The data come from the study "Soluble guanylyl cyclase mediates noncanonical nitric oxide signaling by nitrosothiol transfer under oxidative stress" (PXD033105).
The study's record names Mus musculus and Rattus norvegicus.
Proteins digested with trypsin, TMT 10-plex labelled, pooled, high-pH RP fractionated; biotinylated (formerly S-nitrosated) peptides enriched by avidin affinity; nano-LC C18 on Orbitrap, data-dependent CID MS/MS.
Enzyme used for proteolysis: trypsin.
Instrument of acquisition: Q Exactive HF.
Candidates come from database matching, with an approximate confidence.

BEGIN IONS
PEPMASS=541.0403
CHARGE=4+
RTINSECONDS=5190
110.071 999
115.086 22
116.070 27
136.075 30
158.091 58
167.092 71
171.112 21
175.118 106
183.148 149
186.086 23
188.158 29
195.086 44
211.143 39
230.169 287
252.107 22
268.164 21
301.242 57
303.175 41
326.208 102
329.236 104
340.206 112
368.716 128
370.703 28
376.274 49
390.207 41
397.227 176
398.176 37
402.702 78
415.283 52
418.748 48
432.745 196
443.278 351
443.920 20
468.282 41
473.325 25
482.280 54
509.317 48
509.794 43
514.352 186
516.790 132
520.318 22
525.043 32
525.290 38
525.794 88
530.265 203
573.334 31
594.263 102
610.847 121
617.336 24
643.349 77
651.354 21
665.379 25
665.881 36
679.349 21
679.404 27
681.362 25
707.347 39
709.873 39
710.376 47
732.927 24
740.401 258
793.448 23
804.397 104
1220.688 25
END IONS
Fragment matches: 175.118 [y_1], 303.175 [y_3], 390.207 [y_4], 594.263 [y_6], 707.347 [y_7], 804.397 [y_8], 402.702 [y_8^2], 329.236 [b_1], 443.278 [b_2], 679.404 [b_4], 340.206 [b_4^2], 368.716 [b_5^2], 793.448 [b_6], 397.227 [b_6^2], 432.745 [b_7^2], 482.280 [b_8^2], 525.794 [b_9^2], 1220.688 [b_11], 610.847 [b_11^2], 158.091 [y_1-NH3], 530.265 [y_6-CH4SO], 643.349 [y_7-CH4SO], 740.401 [y_8-CH4SO], 370.703 [y_8-CH4SO^2], 516.790 [b_9-H2O^2], 573.334 [b_10-H2O^2], 301.242 [a_1], 415.283 [a_2], 514.352 [a_3], 525.043 [precursor-CH4SO^4], 167.092 [int. HG-CO], 171.112 [int. AV], 183.148 [int. PI-CO], 186.086 [int. GGA], 195.086 [int. HG], 211.143 [int. PI], 252.107 [int. HGG], 268.164 [int. PIG], 110.071 [Imm-H], 230.169 [cleaved tag], 525.290 [precursor-CH4SO^4 iso1]
Candidates, best first:
#1 (+229.16)-VNVHGGAVSLGHPIGM(+15.99)SGAR, 0.99
Modified residues: a TMT 6/10/11-plex tag on the N-terminus and oxidation on M16 | Formula: C89[13C]4H154N29[15N]O27S | Theoretical neutral mass: 2160.1425 Da | Precursor mass error: -4.8 ppm | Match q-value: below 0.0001 | Measured neutral mass: 2160.132 Da | Order not shown by the fragments: V3-H4, L10-G11, G15-M16, G18-A19